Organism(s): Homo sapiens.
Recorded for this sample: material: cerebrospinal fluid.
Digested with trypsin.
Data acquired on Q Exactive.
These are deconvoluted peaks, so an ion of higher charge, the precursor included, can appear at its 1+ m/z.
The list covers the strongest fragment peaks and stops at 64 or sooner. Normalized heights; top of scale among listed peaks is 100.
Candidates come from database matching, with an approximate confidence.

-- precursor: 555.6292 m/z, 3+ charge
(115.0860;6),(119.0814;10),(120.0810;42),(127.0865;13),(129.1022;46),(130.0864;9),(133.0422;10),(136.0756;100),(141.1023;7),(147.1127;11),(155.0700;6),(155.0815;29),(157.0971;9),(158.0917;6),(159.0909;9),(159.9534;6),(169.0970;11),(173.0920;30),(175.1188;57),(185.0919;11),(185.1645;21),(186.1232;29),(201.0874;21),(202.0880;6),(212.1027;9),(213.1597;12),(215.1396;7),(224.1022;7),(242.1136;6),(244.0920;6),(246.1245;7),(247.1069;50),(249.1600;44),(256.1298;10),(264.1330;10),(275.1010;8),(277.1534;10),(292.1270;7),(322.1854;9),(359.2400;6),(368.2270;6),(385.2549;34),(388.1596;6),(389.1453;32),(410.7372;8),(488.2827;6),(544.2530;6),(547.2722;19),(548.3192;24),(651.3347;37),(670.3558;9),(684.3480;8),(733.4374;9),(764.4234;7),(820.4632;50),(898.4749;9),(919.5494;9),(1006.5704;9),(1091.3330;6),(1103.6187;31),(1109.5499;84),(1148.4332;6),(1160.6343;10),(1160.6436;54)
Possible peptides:
  QYNVGPSVSK[Carbamidomethyl]YPLR (0.90)
Mods: carbamidomethylation on K10
Intensity explained: 40%
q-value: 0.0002
Organism: Homo sapiens
Measured neutral mass: 1663.866 Da
Fragment ions: Y immonium 136.08, y1 175.12, y10 1160.64, y6 820.46, y3 385.25, b3-NH3 389.15, y9 1103.62, y4 548.32, a2 264.13, y5 733.44, y8 1006.57, y6++ 410.74, b2-NH3 275.10, b2 292.13, internal GPS-H2O 224.10, b5-H2O 544.25, internal GPS 242.11, b3-H2O 388.16, y1-NH3 158.09, y3-NH3 368.23